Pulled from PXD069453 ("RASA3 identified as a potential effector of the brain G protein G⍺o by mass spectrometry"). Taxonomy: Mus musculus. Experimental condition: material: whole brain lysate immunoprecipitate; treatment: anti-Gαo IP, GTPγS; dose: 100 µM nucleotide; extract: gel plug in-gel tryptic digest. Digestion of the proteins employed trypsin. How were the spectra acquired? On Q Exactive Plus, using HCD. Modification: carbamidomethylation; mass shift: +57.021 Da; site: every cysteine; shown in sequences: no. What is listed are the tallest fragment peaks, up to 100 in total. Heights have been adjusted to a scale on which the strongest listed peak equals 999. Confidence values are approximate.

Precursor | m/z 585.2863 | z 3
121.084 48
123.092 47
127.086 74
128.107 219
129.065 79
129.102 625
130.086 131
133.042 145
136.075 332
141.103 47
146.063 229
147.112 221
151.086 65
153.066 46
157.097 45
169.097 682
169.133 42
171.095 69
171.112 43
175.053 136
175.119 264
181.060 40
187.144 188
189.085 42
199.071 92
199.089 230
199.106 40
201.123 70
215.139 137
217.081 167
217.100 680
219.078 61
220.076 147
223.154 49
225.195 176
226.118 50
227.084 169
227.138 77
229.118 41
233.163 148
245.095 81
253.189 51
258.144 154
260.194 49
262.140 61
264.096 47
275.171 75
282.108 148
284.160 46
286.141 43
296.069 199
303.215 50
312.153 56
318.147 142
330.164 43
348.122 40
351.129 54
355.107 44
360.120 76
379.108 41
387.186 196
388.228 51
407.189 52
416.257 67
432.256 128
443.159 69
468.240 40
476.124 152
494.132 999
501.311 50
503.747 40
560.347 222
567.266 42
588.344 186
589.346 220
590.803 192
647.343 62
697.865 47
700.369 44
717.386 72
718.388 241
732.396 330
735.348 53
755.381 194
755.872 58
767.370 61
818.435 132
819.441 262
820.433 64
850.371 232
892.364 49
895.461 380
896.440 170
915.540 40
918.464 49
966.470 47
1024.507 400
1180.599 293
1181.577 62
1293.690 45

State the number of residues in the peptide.
It has 15 residues.

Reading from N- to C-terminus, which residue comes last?
Lysine, written K.

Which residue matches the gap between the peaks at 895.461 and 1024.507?
With a residue mass of 129.043, glutamate (E) matches the gap of 129.046.

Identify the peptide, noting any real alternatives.
[Delta:H(2)C(2)]-AM[Oxidation]DTLGVEYGDKERK (highly likely, 90%)

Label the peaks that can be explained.
y1-H2O 129.102; y1-NH3 130.086; immonium Y 136.075; y1 147.112; a2 217.100; b2-H2O 227.084; b2 245.095; internal GVE 286.141; y2 303.215; internal DTL-H2O 312.153; internal DTL 330.164; b3 360.120; internal DTLG 387.186; y3 432.256; b4-H2O 443.159; y8-H2O++ 503.747; y4 560.347; y10++ 590.803; y11++ 647.343; y12++ 697.865; y6 732.396; y13++ 755.381; y7 895.461; y8 1024.507; y10 1180.599; y11 1293.690

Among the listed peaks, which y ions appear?
y1, y2, y3, y4, y6, y7, y8, y10, y11, y12 and y13.

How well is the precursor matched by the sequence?
That is an error of +1.0 ppm, since the calculated m/z is 585.2857.